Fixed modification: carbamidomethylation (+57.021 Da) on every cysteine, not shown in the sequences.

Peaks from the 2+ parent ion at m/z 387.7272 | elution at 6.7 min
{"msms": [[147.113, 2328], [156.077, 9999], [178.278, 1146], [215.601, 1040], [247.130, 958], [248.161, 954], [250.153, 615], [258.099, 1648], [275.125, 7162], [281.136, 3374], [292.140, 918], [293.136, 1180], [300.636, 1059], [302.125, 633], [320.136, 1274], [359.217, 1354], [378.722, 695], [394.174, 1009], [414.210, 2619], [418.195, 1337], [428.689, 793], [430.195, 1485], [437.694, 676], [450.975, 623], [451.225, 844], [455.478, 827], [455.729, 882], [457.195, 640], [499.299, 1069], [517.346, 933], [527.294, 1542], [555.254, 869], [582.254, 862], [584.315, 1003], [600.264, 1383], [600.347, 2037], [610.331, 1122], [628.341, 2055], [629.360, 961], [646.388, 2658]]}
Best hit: GAERLTK
ID confidence: high, 99%
Precursor mass error: +0.4 ppm | Backbone bonds with an ion: 6 of 6 | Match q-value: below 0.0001 | Order not shown by the fragments: none
What each peak is:
- 147.113: y1+
- 248.161: y2+
- 517.346: y4+
- 646.388: y5+
- 359.217: y6++
- 414.210: b4+
- 527.294: b5+
- 628.341: b6+
- 629.360: y5-NH3+
- 610.331: b6-H2O+
- 499.299: a5+
- 600.347: a6+
- 378.722: parent-H2O++

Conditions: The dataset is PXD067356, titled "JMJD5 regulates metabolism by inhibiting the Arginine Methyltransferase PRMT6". The study's record names Homo sapiens and Mus musculus. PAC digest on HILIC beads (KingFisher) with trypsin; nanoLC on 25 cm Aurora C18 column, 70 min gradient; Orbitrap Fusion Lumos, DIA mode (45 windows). Recorded for this sample: genotype: JMJD5 catalytically dead mutant. Proteolysis was carried out with trypsin. Spectra were acquired by HCD fragmentation; the instrument was Orbitrap Fusion Lumos.